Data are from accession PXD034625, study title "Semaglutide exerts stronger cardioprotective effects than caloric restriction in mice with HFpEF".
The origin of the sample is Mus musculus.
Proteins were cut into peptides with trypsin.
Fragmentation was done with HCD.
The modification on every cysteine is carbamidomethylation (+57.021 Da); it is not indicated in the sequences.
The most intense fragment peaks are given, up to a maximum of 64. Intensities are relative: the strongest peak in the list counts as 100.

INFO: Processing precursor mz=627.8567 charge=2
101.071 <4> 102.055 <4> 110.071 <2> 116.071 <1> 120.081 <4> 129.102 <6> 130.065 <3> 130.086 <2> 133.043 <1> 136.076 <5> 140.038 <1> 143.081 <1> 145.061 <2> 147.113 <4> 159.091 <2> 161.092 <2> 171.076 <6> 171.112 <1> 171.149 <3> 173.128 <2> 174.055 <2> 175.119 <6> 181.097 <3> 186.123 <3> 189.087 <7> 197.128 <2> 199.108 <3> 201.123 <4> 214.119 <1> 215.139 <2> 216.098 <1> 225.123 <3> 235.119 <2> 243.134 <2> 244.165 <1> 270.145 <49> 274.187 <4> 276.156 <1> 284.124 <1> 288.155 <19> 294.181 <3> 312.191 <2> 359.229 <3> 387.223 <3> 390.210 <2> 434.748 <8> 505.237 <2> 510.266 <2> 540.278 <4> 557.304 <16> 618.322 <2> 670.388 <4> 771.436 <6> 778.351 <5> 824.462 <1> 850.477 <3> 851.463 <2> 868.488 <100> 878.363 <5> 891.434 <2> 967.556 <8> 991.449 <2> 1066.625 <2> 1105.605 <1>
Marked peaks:
175.119 y1+
274.187 y2+
557.304 y5+
670.388 y6+
771.436 y7+
868.488 y8+
434.748 y8++
967.556 y9+
1066.625 y10+
189.087 b2+
288.155 b3+
387.223 b4+
540.278 y5-NH3+
850.477 y8-H2O+
851.463 y8-NH3+
171.076 b2-H2O+
270.145 b3-H2O+
161.092 a2+
359.229 a4+
171.112 internal PT-CO
173.128 internal TV-CO
181.097 internal PT-H2O
197.128 internal VP
199.108 internal PT
201.123 internal TV
215.139 internal TL
284.124 internal PGE
294.181 internal PTL-H2O
312.191 internal PTL
102.055 Imm-E
Top hit: STVVPTLPGEVR
Match confidence: 99%
Mass error: +0.7 ppm; Bond coverage: 8 of 11; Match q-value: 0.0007; Protein's organism: Mus musculus; Cleavage: one end was not made by the enzyme; Order not fixed by the main ion series: S1-T2, P8-E10